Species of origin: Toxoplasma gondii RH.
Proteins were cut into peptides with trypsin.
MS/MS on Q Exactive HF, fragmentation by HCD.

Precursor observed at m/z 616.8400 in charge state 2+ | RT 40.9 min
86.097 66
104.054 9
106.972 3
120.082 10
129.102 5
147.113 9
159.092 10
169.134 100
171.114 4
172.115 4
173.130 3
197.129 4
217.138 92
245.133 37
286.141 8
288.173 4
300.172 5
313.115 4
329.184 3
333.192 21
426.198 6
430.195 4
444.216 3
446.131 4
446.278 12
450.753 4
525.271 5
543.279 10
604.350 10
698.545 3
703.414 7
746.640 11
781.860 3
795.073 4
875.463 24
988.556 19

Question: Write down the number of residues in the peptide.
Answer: Its length is 11 residues.

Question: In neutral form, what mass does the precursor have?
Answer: With 1.00728 as the proton mass, (m/z − 1.00728) × 2 = 1231.665 Da.

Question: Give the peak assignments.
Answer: 147.11 (y1); 333.19 (y2); 446.28 (y3); 604.35 (y5); 703.41 (y6); 875.46 (y8); 988.56 (y9); 245.13 (b2); 129.10 (y1-H2O); 217.14 (a2); 171.11 (int(LG)); 286.14 (int(LGD)); 300.17 (int(LW)); 86.10 (Imm-L/I); 104.05 (Imm-M); 159.09 (Imm-W)

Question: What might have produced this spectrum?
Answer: LMLGDVSALWK
Reliability: very strong

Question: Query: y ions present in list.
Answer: y1, y2, y3, y5, y6, y8 and y9.